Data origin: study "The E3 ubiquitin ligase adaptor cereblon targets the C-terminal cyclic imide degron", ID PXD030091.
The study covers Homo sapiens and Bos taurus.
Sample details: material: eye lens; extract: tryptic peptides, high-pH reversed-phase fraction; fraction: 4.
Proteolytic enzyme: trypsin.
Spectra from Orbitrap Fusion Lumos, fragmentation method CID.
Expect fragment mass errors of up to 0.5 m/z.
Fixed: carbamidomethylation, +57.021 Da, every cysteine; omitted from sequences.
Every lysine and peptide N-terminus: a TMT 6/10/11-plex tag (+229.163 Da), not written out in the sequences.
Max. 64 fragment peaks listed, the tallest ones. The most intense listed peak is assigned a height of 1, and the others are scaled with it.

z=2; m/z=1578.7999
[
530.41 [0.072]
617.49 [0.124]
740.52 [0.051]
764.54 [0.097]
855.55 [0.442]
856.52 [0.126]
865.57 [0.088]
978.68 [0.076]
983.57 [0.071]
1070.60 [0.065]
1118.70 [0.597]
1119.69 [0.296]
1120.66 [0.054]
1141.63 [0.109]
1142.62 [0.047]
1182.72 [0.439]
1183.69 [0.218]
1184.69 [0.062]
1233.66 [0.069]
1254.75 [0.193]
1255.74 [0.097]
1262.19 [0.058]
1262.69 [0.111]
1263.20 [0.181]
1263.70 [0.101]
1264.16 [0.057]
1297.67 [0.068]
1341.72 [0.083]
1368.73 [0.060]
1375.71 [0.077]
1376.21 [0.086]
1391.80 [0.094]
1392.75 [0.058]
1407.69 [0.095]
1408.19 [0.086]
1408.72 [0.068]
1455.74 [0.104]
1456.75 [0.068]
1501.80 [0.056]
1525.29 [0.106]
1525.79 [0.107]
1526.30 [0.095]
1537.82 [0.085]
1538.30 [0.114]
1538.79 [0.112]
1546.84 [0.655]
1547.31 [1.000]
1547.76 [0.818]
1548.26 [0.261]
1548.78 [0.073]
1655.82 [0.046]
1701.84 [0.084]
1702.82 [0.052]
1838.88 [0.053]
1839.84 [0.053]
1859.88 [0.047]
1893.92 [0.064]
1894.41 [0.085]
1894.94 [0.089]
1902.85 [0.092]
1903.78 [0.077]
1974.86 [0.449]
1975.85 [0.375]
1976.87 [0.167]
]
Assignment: LPSNVDQSALSCSLSADGM[Oxidation]LTFSGPK (99%)
Mods: oxidation on M19; Molecular formula: C129[13C]8H224N32[15N]2O46S2; Theoretical neutral mass: 3155.5884 Da; Precursor error: -1.0 ppm; Explained intensity: 40%; Cleavages seen: 18 of 25; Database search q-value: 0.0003; Protein: Alpha-crystallin A chain (CRYAA, P02470); Observed mass: 3155.585 Da; Order not fixed by the main ion series: P2-V5, S13-L14, G18-M19, G24-K26
What each peak is: y3 +GPK = 530.41; y4 +S = 617.49; y5 +F = 764.54; y6 +T = 865.57; y7 +L = 978.68; y9 +GM[Oxidation] = 1182.72; y10 +D = 1297.67; y11 +A = 1368.73; y12 +S = 1455.74; y14 +SL = 1655.82; y16 +SC = 1902.85; y25 2+ = 1407.69; b5 = 740.52; b6 +D = 855.55; b7 +Q = 983.57; b8 +S = 1070.60; b9 +A = 1141.63; b10 +L = 1254.75; b11 +S = 1341.72; b12 +C = 1501.80; b14 +SL = 1701.84; b16 +SA = 1859.88; b17 +D = 1974.86; b6 isotope = 856.52; b9 isotope = 1142.62; y9 isotope = 1183.69; b10 isotope = 1255.74; y12 isotope = 1456.75; b14 isotope = 1702.82; y16 isotope = 1903.78; b17 isotope = 1975.85